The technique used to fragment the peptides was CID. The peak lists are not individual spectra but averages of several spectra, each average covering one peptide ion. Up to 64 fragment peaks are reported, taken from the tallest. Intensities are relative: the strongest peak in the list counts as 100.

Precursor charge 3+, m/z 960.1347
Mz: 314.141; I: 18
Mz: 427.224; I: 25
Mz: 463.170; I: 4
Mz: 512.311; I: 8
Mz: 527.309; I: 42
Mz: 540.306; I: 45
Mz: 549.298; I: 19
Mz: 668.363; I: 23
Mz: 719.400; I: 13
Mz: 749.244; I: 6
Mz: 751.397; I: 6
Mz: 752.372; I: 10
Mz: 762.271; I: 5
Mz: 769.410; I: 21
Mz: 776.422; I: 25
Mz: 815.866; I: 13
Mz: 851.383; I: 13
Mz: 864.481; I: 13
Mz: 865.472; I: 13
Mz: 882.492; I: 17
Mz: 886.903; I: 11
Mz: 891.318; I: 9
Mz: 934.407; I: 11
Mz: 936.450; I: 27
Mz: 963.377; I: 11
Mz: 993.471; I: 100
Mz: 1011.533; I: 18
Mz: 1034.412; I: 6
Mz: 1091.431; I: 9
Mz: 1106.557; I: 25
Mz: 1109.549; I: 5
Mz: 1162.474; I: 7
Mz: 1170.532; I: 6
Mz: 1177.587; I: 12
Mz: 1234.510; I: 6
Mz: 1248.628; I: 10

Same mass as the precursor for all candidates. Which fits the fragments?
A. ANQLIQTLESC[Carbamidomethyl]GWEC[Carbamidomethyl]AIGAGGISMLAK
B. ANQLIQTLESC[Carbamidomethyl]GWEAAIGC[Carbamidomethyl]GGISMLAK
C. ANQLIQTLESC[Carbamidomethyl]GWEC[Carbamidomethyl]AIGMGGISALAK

The answer is B. Totals of matched b and y ions: 12 for A, 16 for B and 9 for C.

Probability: 0.99
Assignments: 549.298 is y(5); 719.400 is y(7); 776.422 is y(8); 936.450 is y(9); 993.471 is y(10); 1106.557 is y(11); 1177.587 is y(12); 1248.628 is y(13); 934.407 is y(18)^2+; 314.141 is b(3); 427.224 is b(4); 540.306 is b(5); 668.363 is b(6); 769.410 is b(7); 882.492 is b(8); 1011.533 is b(9); 751.397 is b(7)-H2O; 864.481 is b(8)-H2O; 865.472 is b(8)-NH3; 512.311 is a(5)